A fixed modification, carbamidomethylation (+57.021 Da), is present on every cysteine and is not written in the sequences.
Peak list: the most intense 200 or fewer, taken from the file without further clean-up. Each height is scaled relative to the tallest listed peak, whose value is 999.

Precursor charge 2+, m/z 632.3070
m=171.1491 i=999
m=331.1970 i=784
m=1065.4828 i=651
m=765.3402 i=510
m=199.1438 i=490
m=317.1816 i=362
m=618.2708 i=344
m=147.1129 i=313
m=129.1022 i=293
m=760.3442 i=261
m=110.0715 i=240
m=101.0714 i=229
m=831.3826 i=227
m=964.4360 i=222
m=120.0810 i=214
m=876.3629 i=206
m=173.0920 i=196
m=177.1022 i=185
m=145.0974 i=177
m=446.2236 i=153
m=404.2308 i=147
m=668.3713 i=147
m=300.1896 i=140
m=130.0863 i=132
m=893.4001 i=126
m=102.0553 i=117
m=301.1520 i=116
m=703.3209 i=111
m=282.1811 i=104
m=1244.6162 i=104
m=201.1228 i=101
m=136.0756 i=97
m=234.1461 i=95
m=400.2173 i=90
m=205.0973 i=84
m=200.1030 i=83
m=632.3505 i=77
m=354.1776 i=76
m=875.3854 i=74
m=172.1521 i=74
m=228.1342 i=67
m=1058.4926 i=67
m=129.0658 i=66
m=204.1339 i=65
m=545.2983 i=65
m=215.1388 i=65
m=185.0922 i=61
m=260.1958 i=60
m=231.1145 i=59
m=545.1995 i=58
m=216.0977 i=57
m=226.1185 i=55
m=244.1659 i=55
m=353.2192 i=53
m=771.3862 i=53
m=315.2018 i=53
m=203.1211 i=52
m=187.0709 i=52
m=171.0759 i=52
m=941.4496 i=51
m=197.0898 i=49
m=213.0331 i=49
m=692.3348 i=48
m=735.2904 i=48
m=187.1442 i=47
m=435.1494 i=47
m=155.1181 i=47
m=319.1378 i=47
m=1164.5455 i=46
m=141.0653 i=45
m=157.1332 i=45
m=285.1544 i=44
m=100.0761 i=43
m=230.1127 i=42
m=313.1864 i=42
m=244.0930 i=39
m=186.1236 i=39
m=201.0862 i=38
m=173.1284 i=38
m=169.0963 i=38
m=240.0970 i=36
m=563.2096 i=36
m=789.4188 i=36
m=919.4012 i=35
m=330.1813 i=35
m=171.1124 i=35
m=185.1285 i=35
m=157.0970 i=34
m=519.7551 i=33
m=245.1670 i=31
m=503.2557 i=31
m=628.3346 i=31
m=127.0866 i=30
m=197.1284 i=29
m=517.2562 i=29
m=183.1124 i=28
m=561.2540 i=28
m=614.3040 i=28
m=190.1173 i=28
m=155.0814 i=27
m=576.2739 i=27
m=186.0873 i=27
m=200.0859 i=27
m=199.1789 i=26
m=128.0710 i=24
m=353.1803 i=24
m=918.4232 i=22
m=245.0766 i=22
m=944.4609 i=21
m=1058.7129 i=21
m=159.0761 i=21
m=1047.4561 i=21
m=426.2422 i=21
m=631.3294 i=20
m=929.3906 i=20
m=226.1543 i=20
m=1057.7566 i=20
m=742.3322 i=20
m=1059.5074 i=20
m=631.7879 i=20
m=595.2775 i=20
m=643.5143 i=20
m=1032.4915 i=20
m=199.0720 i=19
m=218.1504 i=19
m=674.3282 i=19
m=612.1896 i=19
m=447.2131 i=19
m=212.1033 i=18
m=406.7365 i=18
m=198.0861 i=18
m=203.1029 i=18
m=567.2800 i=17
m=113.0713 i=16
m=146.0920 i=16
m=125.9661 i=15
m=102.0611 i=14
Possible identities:
#1 VVTAQFGDDPSK, 90%
Mods: none
Chemical formula: C55H86N14O20
Monoisotopic mass: 1262.6143 Da
Backbone bonds with an ion: 11 of 11
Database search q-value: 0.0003
Source protein: Uncharacterized protein LOC619255 precursor (cndp1, A0A8M1P6T9)
Taxon: Danio rerio
Neutral mass: 1262.599 Da
Order not fixed by the main ion series: none
Annotation: y1 at 147.11, y2 at 234.15, y3 at 331.20, y4 at 446.22, y5 at 561.25, y6 at 618.27, y7 at 765.34, y8 at 893.40, y9 at 964.44, y10 at 1065.48, y11 at 1164.55, b2 at 199.14, b3 at 300.19, y1-H2O at 129.10, y1-NH3 at 130.09, y3-H2O at 313.19, y8-H2O at 875.39, y8-NH3 at 876.36, b3-H2O at 282.18, b4-H2O at 353.22, a2 at 171.15, internal-TA-CO at 145.10, internal-TA-H2O at 155.08, internal-PS-CO at 157.10, internal-TA at 173.09, internal-VT-CO at 173.13, internal-FG-CO at 177.10, internal-VT-H2O at 183.11, internal-PS at 185.09, internal-AQ at 200.10, internal-VT at 201.12, internal-FG at 205.10, internal-TAQ at 301.15, internal-VTAQ at 400.22, internal-FGDD at 435.15, imm Q at 101.07, imm F at 120.08, a2 M+1 at 172.15

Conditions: The biological source of the sample is Danio rerio. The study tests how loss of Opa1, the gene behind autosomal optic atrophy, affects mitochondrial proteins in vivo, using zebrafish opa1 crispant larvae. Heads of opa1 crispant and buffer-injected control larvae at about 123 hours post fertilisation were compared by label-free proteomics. The sample: material: larval heads. Proteins were digested with trypsin. Tandem mass spectra were obtained on Q Exactive. The software merged each recognised isotope cluster into one peak at charge 1.